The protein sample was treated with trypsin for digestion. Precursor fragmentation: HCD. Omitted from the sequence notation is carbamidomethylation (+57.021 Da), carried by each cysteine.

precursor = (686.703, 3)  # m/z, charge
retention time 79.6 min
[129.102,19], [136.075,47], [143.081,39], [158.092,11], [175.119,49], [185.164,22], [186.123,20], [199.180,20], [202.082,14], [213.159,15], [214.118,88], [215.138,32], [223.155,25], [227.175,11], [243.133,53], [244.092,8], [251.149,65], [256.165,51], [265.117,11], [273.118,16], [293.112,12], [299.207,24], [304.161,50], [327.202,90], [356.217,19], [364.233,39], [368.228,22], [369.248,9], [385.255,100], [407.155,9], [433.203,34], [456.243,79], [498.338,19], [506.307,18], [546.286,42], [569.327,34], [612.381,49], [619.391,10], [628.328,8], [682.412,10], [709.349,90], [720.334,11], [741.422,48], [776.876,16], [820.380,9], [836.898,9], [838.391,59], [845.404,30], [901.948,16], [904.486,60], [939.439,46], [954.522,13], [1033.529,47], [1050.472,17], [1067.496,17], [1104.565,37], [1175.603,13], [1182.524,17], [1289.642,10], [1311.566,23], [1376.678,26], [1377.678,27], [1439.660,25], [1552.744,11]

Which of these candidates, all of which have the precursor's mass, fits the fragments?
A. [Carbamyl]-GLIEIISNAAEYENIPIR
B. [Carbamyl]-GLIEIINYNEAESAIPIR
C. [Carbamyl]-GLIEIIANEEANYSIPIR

A. Series b and y, matched ions: 17 for A, 9 for B and 9 for C.

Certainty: 99%
Fragment annotation: y1 = 175.119, y3 = 385.255, y4 = 498.338, y5 = 612.381, y6 = 741.422, y7 = 904.486, y8 = 1033.529, y9 = 1104.565, y10 = 1175.603, y11 = 1289.642, y12 = 1376.678, b2 = 214.118, b3 = 327.202, b4 = 456.243, b5 = 569.327, b6 = 682.412, b9 = 954.522, y1-17 = 158.092, y3-17 = 368.228, a2 = 186.123, a3 = 299.207, internal-AA = 143.081, internal-LI-28 = 199.180, internal-SN = 202.082, internal-IE-28 = 215.138, internal-LI = 227.175, internal-IE = 243.133, internal-EN = 244.092, internal-EY-28 = 265.117, internal-SNA = 273.118, internal-EY = 293.112, internal-LIE = 356.217, internal-YEN = 407.155, imm. Y = 136.075, y12 M+1 = 1377.678